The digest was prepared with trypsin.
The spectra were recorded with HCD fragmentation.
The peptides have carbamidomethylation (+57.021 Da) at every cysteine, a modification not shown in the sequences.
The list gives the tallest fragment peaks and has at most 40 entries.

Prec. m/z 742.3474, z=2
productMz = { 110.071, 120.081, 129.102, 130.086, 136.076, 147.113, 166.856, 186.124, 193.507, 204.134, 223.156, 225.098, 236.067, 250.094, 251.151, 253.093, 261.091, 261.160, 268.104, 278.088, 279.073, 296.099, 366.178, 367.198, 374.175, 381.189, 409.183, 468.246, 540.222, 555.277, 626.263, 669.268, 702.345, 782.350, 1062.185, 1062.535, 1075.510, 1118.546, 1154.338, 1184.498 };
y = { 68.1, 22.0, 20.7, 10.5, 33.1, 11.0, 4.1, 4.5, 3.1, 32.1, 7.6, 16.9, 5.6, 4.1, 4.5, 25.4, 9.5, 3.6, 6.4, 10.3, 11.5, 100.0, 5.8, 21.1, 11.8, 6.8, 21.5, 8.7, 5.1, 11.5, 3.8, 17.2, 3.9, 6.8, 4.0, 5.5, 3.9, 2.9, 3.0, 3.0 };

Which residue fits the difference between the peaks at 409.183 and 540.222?
That is a gap of 131.039, so it matches methionine (M) (residue mass 131.040).

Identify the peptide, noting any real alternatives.
(carb)-DHIMEIFSTYGK (prob. 99%)

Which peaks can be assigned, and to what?
110.071 -> immonium H, 120.081 -> immonium F, 129.102 -> y1-H2O, 130.086 -> y1-NH3, 136.076 -> immonium Y, 147.113 -> y1, 186.124 -> y2-H2O, 204.134 -> y2, 223.156 -> internal-HI-CO, 251.151 -> internal-HI, 261.091 -> internal-ME, 261.160 -> internal-IF, 268.104 -> a2, 278.088 -> b2-H2O, 296.099 -> b2, 367.198 -> y3, 374.175 -> internal-IME, 381.189 -> a3, 409.183 -> b3, 468.246 -> y4, 540.222 -> b4, 555.277 -> y5, 669.268 -> b5, 702.345 -> y6, 782.350 -> b6, 1075.510 -> y9

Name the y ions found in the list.
y1, y2, y3, y4, y5, y6 and y9.

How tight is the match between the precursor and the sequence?
The theoretical value, m/z 742.3479, yields a relative error of -0.7 ppm.

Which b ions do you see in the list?
b2, b3, b4, b5 and b6.